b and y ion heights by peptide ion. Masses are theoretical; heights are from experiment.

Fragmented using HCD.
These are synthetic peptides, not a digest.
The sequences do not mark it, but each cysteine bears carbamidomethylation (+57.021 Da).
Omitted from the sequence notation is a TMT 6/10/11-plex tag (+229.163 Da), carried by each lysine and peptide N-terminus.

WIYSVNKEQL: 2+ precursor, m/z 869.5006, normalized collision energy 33
416.250|999 [b1]  529.334|789 [b2]  661.880|70 [y9++]  675.403|280 [b7++]  692.397|260 [b3]  739.924|549 [b8++]  746.461|140 [y4]  779.429|190 [b4]
803.953|739 [b9++]  878.497|140 [b5]  959.572|120 [y6]  992.540|90 [b6]  1046.604|390 [y7]  1209.668|599 [y8]  1322.752|490 [y9]

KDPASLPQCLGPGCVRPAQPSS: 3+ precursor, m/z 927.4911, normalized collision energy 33
193.082|50 [y2]  290.135|330 [y3]  294.218|10 [b1++]  351.731|999 [b2++]  400.258|20 [b3++]  418.193|20 [y4]  435.776|150 [b4++]  479.292|579 [b5++]
535.834|679 [b6++]  578.282|70 [y11++]  584.361|120 [b7++]  586.283|60 [y6]  587.428|90 [b1]  606.793|30 [y12++]  648.390|380 [b8++]  702.455|420 [b2]
728.405|440 [b9++]  742.384|90 [y7]  784.947|190 [b10++]  813.458|220 [b11++]  841.453|70 [y8]  855.906|190 [y16++]  870.545|80 [b4]  890.495|30 [b13++]
912.448|20 [y17++]  957.577|190 [b5]  970.510|20 [b14++]  1001.483|50 [y9]  1058.505|50 [y10]  1070.661|380 [b6]  1098.095|40 [b16++]  1155.557|390 [y11]
1182.140|20 [b18++]  1212.579|669 [y12]  1246.169|130 [b19++]  1295.772|50 [b8]  1325.663|170 [y13]  1485.694|120 [y14]  1613.752|30 [y15]  1710.805|120 [y16]

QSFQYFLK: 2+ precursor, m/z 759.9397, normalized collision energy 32
358.229|939 [b1]  376.276|999 [y1]  445.261|480 [b2]  489.360|559 [y2]  592.329|420 [b3]  636.428|669 [y3]  720.388|779 [b4]  799.492|659 [y4]
883.451|639 [b5]  927.550|380 [y5]  1030.520|599 [b6]  1074.619|340 [y6]  1143.604|490 [b7]  1161.651|879 [y7]

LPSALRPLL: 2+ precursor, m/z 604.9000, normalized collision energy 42
132.102|30 [y1]  245.186|90 [y2]  342.239|200 [y3]  343.254|799 [b1]  434.284|220 [b6++]  440.307|20 [b2]  482.811|20 [b7++]  498.340|60 [y4]
527.339|120 [b3]  598.376|390 [b4]  611.424|30 [y5]  682.461|50 [y6]  711.460|150 [b5]  769.493|120 [y7]  866.546|999 [y8]  867.561|350 [b6]

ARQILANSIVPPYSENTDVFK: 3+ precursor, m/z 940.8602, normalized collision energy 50
229.158|128 [b2++]  293.187|269 [b3++]  301.207|307 [b1]  349.729|205 [b4++]  376.276|756 [y1]  406.271|423 [b5++]  441.790|410 [b6++]  457.308|435 [b2]
498.811|999 [b7++]  523.344|679 [y2]  542.327|256 [b8++]  585.367|166 [b3]  622.413|333 [y3]  698.451|154 [b4]  737.440|141 [y4]  811.535|192 [b5]
838.487|115 [y5]  882.572|243 [b6]  996.615|320 [b7]  1083.647|256 [b8]  1196.731|64 [b9]

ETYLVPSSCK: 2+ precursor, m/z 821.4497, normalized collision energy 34
359.213|150 [b1]  376.276|90 [y1]  404.215|20 [y5++]  460.260|110 [b2]  536.306|50 [y2]  623.338|280 [y3]  710.370|40 [y4]  736.408|519 [b4]
807.423|999 [y5]  835.476|549 [b5]  906.492|180 [y6]  1019.576|90 [y7]  1182.639|60 [y8]  1283.687|80 [y9]

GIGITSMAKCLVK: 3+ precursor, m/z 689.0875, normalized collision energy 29
376.276|999 [y1]  659.402|500 [b9++]  748.459|999 [y4]  795.959|500 [b11++]  833.493|999 [y11++]  845.493|500 [b12++]

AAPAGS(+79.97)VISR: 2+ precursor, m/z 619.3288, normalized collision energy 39
175.119|999 [y1]  262.151|270 [y2]  301.207|959 [b1]  372.244|859 [b2]  375.235|90 [y3]  469.297|70 [b3]  474.303|140 [y4]  540.334|300 [b4]
597.356|130 [b5]

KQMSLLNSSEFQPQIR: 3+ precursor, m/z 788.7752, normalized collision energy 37
175.119|100 [y1]  288.203|20 [y2]  294.218|20 [b1++]  358.247|50 [b2++]  416.262|10 [y3]  423.767|90 [b3++]  467.283|320 [b4++]  513.314|120 [y4]
523.825|230 [b5++]  580.367|120 [b6++]  587.428|30 [b1]  637.389|110 [b7++]  641.373|40 [y5]  680.905|40 [b8++]  724.421|40 [b9++]  788.942|999 [b10++]
846.527|20 [b3]  862.476|40 [b11++]  917.484|50 [y7]  926.506|30 [b12++]  933.559|50 [b4]  1004.516|70 [y8]  1046.643|30 [b5]  1091.548|80 [y9]
1095.603|20 [b15++]  1159.727|10 [b6]  1205.591|110 [y10]  1318.675|40 [y11]  1431.759|10 [y12]  1518.791|20 [y13]

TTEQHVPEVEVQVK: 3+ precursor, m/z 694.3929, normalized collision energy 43
331.218|100 [b1]  376.276|410 [y1]  413.716|190 [b5++]  432.266|130 [b2]  463.251|30 [b6++]  475.344|250 [y2]  561.308|579 [b3]  603.403|200 [y3]
689.367|999 [b4]  702.471|110 [y4]  826.426|180 [b5]  831.514|60 [y5]  925.494|30 [b6]  930.582|40 [y6]  1059.625|10 [y7]  1156.677|40 [y8]

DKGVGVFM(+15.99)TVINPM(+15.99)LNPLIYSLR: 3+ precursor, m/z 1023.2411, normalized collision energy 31
175.119|20 [y1]  288.203|10 [y2]  345.197|50 [b1]  375.235|50 [y3]  429.776|20 [b4++]  458.287|20 [b5++]  507.821|130 [b6++]  538.298|150 [y4]
581.355|170 [b7++]  651.382|110 [y5]  654.873|290 [b8++]  666.871|430 [y11++]  702.455|10 [b2]  705.397|809 [b9++]  723.892|70 [y12++]  754.931|999 [b10++]
759.477|10 [b3]  764.466|20 [y6]  811.473|699 [b11++]  858.545|60 [b4]  861.519|440 [y7]  868.495|839 [b12++]  915.566|40 [b5]  917.021|30 [b13++]
975.562|270 [y8]  1014.635|130 [b6]  1047.081|40 [b15++]  1088.646|220 [y9]  1104.102|70 [b16++]  1161.703|70 [b7]  1235.682|60 [y10]  1265.713|20 [b19++]
1308.739|30 [b8]  1332.734|679 [y11]  1362.263|20 [y22++]  1409.786|40 [b9]  1446.777|380 [y12]  1508.855|90 [b10]  1559.861|220 [y13]  1621.939|80 [b11]
1658.930|30 [y14]  1735.982|90 [b12]  1759.978|20 [y15]